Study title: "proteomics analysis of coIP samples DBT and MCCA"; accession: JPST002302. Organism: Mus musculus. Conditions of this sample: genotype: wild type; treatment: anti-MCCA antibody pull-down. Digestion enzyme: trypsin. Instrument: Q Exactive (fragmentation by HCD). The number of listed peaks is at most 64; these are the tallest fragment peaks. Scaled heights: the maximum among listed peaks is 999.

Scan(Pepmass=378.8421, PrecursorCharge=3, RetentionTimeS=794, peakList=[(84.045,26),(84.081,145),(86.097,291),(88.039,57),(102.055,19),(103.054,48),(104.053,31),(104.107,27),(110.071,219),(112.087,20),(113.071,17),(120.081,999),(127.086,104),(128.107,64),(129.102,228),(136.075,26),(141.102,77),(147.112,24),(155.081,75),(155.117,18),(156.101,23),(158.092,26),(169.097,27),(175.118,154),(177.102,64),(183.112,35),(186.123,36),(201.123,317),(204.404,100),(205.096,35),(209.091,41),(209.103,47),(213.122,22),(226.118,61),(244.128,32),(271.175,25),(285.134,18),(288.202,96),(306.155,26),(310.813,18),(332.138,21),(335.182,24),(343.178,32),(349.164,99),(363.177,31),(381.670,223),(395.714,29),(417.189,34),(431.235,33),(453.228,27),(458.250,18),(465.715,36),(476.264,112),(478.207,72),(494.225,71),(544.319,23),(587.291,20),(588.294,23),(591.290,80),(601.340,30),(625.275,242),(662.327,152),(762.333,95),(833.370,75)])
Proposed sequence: FGPAHFEC[Propionamide]R 0.90
Mods: propionamide on C8; Molecular formula: C51H71N15O13S; Monoisotopic mass: 1133.5076 Da; Explained intensity: 57%; Backbone bonds with an ion: 8 of 8; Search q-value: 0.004; From protein: Titin (Ttn, A2ASS6); Protein positions: 1723-1731; Neutral mass: 1133.504 Da; Residues the ladder does not order: none
What each peak is:
120.081 → immonium F
625.275 → y4
381.670 → y5(2+)
110.071 → immonium H
175.118 → y1
127.086 → int(GP-CO)
349.164 → y2
762.333 → y5
141.102 → int(PA-CO)
833.370 → y6
155.081 → int(GP)
478.207 → y3
494.225 → y8(2+)
177.102 → a2
226.118 → int(GPA)
209.103 → int(AH)
465.715 → y7(2+)
205.096 → b2
417.189 → y6(2+)
363.177 → int(GPAH)
169.097 → int(PA)
84.045 → immonium E-H2O
158.092 → y1-NH3
306.155 → int(PAH)
332.138 → y2-NH3
112.087 → immonium R-NH3
102.055 → immonium E
310.813 → y7(3+)
285.134 → int(HF)